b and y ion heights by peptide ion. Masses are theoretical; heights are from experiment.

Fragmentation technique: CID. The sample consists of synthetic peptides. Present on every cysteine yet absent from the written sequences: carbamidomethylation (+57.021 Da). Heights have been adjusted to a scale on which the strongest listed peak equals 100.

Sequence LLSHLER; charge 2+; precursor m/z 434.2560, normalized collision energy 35
[
{175.119, 7} y1
{227.175, 16} b2
{277.656, 11} y4(2+)
{304.162, 9} y2
{314.207, 4} b3
{321.172, 77} y5(2+)
{377.714, 30} y6(2+)
{417.246, 20} y3
{451.266, 3} b4
{554.305, 15} y4
{564.350, 4} b5
{641.337, 100} y5
{693.393, 5} b6
{754.421, 5} y6
]

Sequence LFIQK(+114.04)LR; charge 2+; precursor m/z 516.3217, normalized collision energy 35
[
{175.119, 7} y1
{261.160, 63} b2
{288.203, 26} y2
{329.703, 7} y4(2+)
{374.244, 14} b3
{386.245, 81} y5(2+)
{459.780, 44} y6(2+)
{502.302, 8} b4
{530.341, 41} y3
{658.399, 76} y4
{744.440, 16} b5
{771.484, 100} y5
{857.524, 15} b6
{918.552, 4} y6
]

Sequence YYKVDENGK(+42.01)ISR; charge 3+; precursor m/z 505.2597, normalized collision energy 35
[
{175.119, 5} y1
{188.121, 2} y3(2+)
{228.118, 2} b3(2+)
{262.151, 44} y2
{273.174, 6} y4(2+)
{301.685, 11} y5(2+)
{327.134, 21} b2
{335.166, 6} b5(2+)
{358.706, 10} y6(2+)
{375.235, 88} y3
{399.687, 6} b6(2+)
{423.227, 3} y7(2+)
{455.229, 5} b3
{456.709, 14} b7(2+)
{480.741, 4} y8(2+)
{485.219, 7} b8(2+)
{530.275, 5} y9(2+)
{545.341, 14} y4
{554.297, 3} b4
{570.272, 18} b9(2+)
{594.323, 100} y10(2+)
{602.362, 18} y5
{626.814, 8} b10(2+)
{669.324, 9} b5
{670.330, 6} b11(2+)
{675.854, 27} y11(2+)
{716.405, 3} y6
{798.367, 10} b6
{912.410, 4} b7
{969.431, 5} b8
{1139.537, 1} b9
]

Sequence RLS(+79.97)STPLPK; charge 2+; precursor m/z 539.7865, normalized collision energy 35
[
{244.166, 91} y2
{270.192, 18} b2
{313.139, 1} b5(2+)
{357.250, 4} y3
{361.665, 1} b6(2+)
{418.207, 6} b7(2+)
{437.191, 4} b3
{454.302, 37} y4
{461.736, 2} y8(2+)
{466.734, 7} b8(2+)
{524.223, 6} b4
{555.350, 4} y5
{625.271, 10} b5
{642.382, 27} y6
{722.323, 1} b6
{809.380, 14} y7
{835.407, 100} b7
{932.460, 3} b8
]

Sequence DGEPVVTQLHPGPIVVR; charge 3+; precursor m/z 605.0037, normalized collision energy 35
[
{302.098, 7} b3
{494.309, 2} y9(2+)
{498.219, 2} b5
{558.338, 2} y10(2+)
{583.393, 1} y5
{587.299, 3} b11(2+)
{597.288, 1} b6
{608.862, 3} y11(2+)
{658.396, 5} y12(2+)
{707.930, 3} y13(2+)
{737.467, 2} y7
{756.456, 100} y14(2+)
]

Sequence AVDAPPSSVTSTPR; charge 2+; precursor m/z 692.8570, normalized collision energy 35
[
{272.172, 3} y2
{286.140, 6} b3
{357.177, 9} b4
{373.219, 2} y3
{454.230, 2} b5
{460.251, 2} y4
{514.772, 100} y10(2+)
{550.291, 8} y11(2+)
{561.299, 5} y5
{607.804, 7} y12(2+)
{660.367, 2} y6
{747.400, 1} y7
{824.415, 3} b9
{925.463, 2} b10
{931.484, 8} y9
{1012.495, 2} b11
{1028.537, 44} y10
{1099.574, 2} y11
{1113.542, 4} b12
{1214.601, 4} y12
]

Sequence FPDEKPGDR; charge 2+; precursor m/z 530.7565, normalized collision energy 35
[
{175.119, 23} y1
{245.128, 8} b2
{286.661, 3} y5(2+)
{347.167, 2} y3
{351.182, 10} y6(2+)
{357.676, 5} b6(2+)
{360.155, 20} b3
{408.696, 60} y7(2+)
{444.220, 70} y4
{457.222, 100} y8(2+)
{489.198, 21} b4
{572.315, 23} y5
{617.293, 26} b5
{701.358, 39} y6
{714.346, 3} b6
{816.385, 33} y7
{886.394, 30} b8
{913.437, 4} y8
]

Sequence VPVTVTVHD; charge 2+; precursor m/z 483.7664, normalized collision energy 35
[
{197.128, 11} b2
{271.104, 7} y2
{296.197, 6} b3
{336.172, 1} y6(2+)
{370.172, 6} y3
{385.706, 5} y7(2+)
{397.245, 7} b4
{417.248, 21} b8(2+)
{434.232, 100} y8(2+)
{471.220, 41} y4
{496.313, 2} b5
{570.288, 8} y5
{597.361, 2} b6
{671.336, 28} y6
{696.429, 2} b7
{770.404, 20} y7
{867.457, 5} y8
]

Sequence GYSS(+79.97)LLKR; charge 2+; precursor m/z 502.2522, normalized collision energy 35
[
{175.119, 19} y1
{221.092, 36} b2
{303.214, 16} y2
{308.124, 9} b3
{348.694, 3} y5(2+)
{392.210, 19} y6(2+)
{415.196, 4} b7(2+)
{416.298, 22} y3
{473.742, 36} y7(2+)
{475.122, 100} b4
{529.382, 16} y4
{696.380, 9} y5
{701.291, 2} b6
{783.412, 14} y6
{829.386, 4} b7
]